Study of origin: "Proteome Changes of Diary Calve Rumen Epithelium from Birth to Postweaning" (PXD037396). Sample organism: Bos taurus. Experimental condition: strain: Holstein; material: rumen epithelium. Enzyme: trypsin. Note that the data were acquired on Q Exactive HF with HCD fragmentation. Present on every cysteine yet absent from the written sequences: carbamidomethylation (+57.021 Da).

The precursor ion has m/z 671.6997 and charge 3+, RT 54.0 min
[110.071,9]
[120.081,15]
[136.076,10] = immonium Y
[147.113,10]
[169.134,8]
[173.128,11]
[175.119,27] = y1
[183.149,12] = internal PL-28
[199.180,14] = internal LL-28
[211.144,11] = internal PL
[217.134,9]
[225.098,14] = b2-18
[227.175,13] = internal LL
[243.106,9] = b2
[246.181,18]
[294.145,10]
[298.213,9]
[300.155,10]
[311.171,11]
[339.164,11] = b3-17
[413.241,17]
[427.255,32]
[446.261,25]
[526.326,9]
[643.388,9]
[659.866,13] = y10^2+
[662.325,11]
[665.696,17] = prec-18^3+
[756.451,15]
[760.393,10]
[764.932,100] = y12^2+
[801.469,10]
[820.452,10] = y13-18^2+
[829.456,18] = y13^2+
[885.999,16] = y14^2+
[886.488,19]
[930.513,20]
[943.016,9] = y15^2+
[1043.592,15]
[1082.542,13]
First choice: QNLEPLLEQYINNLRR, high
Modified residues: none | Molecular formula: C88H145N27O27 | Calculated monoisotopic mass: 2012.0803 Da | Precursor error: -1.5 ppm | Matched intensity: 48% | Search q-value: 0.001 | From protein: Keratin, type II cytoskeletal 5 (KRT5, Q5XQN5) | Measured neutral mass: 2012.077 Da | Stretches of unproven order: P5-L6, L7-R15